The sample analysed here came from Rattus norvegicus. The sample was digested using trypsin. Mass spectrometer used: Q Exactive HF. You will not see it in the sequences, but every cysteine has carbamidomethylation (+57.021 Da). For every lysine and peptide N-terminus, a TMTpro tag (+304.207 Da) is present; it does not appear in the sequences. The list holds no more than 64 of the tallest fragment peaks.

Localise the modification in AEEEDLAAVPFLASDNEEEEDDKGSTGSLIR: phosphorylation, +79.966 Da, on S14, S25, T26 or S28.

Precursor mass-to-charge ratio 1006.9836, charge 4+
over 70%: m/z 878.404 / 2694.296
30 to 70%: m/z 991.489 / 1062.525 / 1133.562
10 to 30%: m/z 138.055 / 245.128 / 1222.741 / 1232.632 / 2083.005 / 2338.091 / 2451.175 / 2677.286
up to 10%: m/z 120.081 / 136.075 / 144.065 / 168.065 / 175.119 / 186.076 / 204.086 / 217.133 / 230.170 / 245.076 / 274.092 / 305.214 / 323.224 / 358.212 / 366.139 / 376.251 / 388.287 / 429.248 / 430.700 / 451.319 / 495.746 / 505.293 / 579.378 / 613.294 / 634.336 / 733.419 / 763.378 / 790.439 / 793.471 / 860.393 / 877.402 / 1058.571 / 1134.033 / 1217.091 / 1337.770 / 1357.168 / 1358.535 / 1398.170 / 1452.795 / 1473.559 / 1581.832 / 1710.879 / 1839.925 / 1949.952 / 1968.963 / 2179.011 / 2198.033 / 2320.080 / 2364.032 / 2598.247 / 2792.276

The site that agrees with y9+ at 1222.741, y10+ at 1337.770 and y16+ at 2083.005 is S14 and not S25. y9+ at 1222.741, y10+ at 1337.770 and y16+ at 2083.005 will fit S14 but will not fit T26. The assignment to S14 agrees with y9+ at 1222.741, y10+ at 1337.770 and y16+ at 2083.005, while the assignment to S28 does not. Position of the modification: S14. Written out: AEEEDLAAVPFLAS(ph)DNEEEEDDKGSTGSLIR.

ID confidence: near certain
Peak assignments:
m/z 878.404: b5+
m/z 1062.525: b7+
m/z 991.489: b6+
m/z 1133.562: b8+
m/z 2338.091: y19-H3PO4+
m/z 2451.175: y20-H3PO4+
m/z 1222.741: y9+
m/z 1232.632: b9+
m/z 245.128: internal PF
m/z 2083.005: y16+
m/z 634.336: b3+
m/z 2598.247: y21-H3PO4+
m/z 763.378: b4+
m/z 217.133: internal PF-CO
m/z 1337.770: y10+
m/z 175.119: y1+
m/z 1134.033: y18-H3PO4++
m/z 358.212: y7-H2O++
m/z 1710.879: y13+
m/z 505.293: b2+
m/z 2198.033: y17+
m/z 860.393: b5-H2O+
m/z 1839.925: y14+
m/z 376.251: b1+
m/z 1581.832: y12+
m/z 1452.795: y11+
m/z 120.081: F immonium
m/z 790.439: y8+
m/z 245.076: internal ED
m/z 1968.963: y15+
m/z 305.214: whole tag
m/z 429.248: internal PFLA
m/z 733.419: y7+